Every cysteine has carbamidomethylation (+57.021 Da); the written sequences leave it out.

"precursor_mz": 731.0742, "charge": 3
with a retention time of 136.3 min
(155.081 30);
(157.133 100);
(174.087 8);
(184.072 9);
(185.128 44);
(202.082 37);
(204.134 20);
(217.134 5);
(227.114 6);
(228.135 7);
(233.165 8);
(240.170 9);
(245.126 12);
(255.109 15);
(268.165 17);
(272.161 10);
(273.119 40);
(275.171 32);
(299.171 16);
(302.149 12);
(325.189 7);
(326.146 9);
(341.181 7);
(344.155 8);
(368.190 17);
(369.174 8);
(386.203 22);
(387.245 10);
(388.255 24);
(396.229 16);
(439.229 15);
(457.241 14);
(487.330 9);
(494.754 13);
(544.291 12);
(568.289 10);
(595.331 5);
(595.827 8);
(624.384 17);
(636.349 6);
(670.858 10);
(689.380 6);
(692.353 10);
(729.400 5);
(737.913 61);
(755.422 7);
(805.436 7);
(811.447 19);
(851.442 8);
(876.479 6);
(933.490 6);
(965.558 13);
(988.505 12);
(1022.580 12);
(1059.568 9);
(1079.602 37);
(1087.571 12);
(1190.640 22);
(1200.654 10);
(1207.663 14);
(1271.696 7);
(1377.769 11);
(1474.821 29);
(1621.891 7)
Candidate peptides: {"AINSAIFPGIQGGPLMHVIAGK": "secure"}
Modifications: none
Calculated monoisotopic mass: 2190.1983 Da
Precursor mass error: +1.1 ppm
Explained intensity: 75%
Bond coverage: 16 of 21
Precursor neutral mass: 2190.201 Da
Order not shown by the fragments: A1-I2, G9-I10, P14-L15, H17-V18, G21-K22
Marked peaks: int. PG 155.081, a2 157.133, int. NS-CO 174.087, int. NS-H2O 184.072, b2 185.128, int. NS 202.082, y2 204.134, int. IN 228.135, int. NSA-H2O 255.109, int. PGI 268.165, int. SAI 272.161, int. NSA 273.119, y3 275.171, b3 299.171, int. FPG 302.149, int. GGPL 325.189, b4-H2O 368.190, b4-NH3 369.174, b4 386.203, y4 388.255, b5-H2O 439.229, b5 457.241, y6 624.384, y14++ 689.380, y15-NH3++ 729.400, y15++ 737.913, y7 755.422, y16++ 811.447, y9 965.558, y10 1022.580, y11 1079.602, y12-NH3 1190.640, y12 1207.663, y14 1377.769, y15 1474.821, y16 1621.891

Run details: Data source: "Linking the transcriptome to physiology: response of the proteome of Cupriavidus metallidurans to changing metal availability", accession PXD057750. Sample: Cupriavidus metallidurans CH34. The sample: medium: Tris-buffered mineral salt medium with sodium gluconate. The peptides come from proteins digested with trypsin. The instrument was Orbitrap Exploris 480, and the fragmentation method was HCD.